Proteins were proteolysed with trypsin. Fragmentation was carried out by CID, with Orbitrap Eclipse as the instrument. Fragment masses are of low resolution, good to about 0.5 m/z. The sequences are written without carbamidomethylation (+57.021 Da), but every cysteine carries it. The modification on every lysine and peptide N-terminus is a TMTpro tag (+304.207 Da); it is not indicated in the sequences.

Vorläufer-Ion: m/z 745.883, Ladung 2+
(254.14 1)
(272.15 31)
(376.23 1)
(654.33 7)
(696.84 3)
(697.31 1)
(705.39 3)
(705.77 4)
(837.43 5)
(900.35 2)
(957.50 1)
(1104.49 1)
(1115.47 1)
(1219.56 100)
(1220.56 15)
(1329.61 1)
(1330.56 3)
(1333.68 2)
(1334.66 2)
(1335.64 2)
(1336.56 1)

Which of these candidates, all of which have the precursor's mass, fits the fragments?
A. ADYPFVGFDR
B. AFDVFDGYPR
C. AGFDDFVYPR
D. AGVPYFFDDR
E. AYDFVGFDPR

AYDFVGFDPR, candidate E.

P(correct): 0.99
Fragment annotation: 272.15 y2, 837.43 y7, 1115.47 y9, 376.23 b1, 654.33 b3, 900.35 b5, 957.50 b6, 1104.49 b7, 1219.56 b8, 254.14 y2-H2O, 1220.56 b8+i